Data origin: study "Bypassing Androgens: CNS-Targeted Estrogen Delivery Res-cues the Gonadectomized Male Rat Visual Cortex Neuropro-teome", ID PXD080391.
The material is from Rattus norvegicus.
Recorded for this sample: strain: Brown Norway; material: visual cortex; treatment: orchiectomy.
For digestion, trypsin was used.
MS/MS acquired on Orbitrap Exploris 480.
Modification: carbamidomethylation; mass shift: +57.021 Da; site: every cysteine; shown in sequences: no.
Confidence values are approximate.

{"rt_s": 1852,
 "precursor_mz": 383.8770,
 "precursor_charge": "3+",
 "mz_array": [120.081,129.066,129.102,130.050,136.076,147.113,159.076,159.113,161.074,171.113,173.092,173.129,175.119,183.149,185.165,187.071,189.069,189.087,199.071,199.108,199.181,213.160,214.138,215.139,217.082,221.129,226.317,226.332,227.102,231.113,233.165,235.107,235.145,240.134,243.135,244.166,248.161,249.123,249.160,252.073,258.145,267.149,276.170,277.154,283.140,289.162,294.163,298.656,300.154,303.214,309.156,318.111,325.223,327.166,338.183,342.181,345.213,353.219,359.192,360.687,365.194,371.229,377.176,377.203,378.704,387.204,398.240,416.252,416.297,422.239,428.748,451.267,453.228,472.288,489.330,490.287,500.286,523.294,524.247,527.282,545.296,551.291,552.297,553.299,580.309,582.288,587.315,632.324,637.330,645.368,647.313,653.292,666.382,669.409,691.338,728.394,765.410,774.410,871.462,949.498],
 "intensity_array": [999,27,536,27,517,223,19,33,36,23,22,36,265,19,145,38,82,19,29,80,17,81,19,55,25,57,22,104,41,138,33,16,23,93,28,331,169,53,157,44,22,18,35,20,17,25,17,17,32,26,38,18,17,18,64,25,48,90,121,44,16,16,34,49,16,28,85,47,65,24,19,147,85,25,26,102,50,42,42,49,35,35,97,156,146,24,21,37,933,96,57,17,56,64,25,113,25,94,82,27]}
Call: EKIFSEATPK
Confidence: 99%
Formula: C52H84N12O17; Error: +1.2 ppm; Intensity explained: 32%; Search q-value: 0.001; Source protein: NAD-dependent protein deacetylase sirtuin-2 (Sirt2, Q5RJQ4); Location: 174-183; Taxon: Rattus norvegicus
What each peak is:
147.11,y1
244.17,y2
345.21,y3
416.25,y4
545.30,y5
632.32,y6
258.15,b2
371.23,b3
129.10,y1-H2O
398.24,y4-H2O
527.28,y5-H2O
240.13,b2-H2O
353.22,b3-H2O
500.29,b4-H2O
587.32,b5-H2O
294.16,b5-H2O 2+
120.08,immonium F